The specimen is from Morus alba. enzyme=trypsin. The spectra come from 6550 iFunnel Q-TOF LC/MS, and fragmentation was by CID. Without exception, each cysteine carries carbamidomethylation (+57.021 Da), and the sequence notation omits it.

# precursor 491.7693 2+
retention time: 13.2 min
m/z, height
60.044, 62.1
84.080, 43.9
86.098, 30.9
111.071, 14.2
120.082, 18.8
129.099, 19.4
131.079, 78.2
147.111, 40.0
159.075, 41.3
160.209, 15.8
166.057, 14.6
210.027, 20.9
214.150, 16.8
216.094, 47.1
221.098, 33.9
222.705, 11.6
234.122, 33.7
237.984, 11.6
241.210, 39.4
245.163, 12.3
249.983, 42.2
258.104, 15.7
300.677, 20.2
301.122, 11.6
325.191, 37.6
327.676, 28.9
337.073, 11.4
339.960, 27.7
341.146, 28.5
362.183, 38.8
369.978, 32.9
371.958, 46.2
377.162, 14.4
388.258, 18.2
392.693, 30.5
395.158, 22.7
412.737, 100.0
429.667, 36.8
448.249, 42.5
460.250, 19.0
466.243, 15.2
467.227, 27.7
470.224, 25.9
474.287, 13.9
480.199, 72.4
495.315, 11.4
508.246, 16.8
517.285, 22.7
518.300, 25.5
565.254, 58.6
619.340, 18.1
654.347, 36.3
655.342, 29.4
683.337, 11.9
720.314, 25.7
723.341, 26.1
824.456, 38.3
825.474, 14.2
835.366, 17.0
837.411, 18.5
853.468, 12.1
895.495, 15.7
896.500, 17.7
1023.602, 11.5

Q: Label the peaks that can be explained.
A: a1 60.044, imm. K-NH3 84.080, imm. L/I 86.098, a2 131.079, y1 147.111, b2 159.075, b3 216.094, y5²⁺ 327.676, y3 388.258, y7²⁺ 412.737, y8²⁺ 448.249, b5 466.243, int(LHEQ) 508.246, y4 517.285, y5 654.347, b7 723.341, y7 824.456, y8 895.495, y8+i 896.500

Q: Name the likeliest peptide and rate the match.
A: SAGLHEQIK (prob. 0.99)

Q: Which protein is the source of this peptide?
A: glucan endo-1,3-beta-D-glucosidase (V5XWU1), residues 145 to 153.

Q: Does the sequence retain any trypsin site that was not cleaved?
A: No site was missed.

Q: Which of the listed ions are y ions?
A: y1, y3, y4, y5, y7 and y8.